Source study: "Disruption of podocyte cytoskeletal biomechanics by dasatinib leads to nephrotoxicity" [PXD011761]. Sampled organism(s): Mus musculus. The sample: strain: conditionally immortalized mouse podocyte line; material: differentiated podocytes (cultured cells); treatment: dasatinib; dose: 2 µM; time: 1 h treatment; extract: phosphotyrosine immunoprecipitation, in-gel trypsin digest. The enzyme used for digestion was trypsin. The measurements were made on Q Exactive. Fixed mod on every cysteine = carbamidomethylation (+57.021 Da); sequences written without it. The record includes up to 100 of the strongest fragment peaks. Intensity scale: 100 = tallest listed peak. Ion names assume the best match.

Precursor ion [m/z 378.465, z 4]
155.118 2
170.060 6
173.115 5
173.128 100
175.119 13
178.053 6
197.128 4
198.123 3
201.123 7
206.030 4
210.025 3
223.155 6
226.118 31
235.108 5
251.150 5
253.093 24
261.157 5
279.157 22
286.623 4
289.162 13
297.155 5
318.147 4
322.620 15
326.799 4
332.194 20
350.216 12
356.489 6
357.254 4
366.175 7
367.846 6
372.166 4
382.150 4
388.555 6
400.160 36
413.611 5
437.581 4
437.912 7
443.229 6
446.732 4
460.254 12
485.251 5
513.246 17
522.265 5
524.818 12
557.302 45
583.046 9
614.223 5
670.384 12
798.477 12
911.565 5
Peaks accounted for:
261.157,y2 +NK
332.194,y3 +A
460.254,y4 +Q
557.302,y5 +P
279.157,y5 2+
670.384,y6 +L
798.477,y7 +K
911.565,y8 +I
524.818,y9 2+ +H
350.216,y9 3+
388.555,y10 3+ +D
437.581,y11 3+ +F
201.123,b2 +SI
443.229,y4-NH3
173.128,a2
198.123,int. PQ-CO
223.155,int. HI-CO
226.118,int. PQ
251.150,int. HI
253.093,int. DH
297.155,int. PQA
366.175,int. DHI
400.160,int. FDH
513.246,int. IFDH
Proposed peptide: SIFDHIKLPQANK
Confidence in the match: confident, 99%
Other contenders: nothing close
Modified residues: none
Formula: C69H111N19O19
Calculated mass: 1509.8304 Da
Intensity explained: 73%
Bond coverage: 10 of 12
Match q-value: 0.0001
Taxon: Mus musculus
Neutral mass: 1509.831 Da
Residues the ladder does not order: S1-I2, N12-K13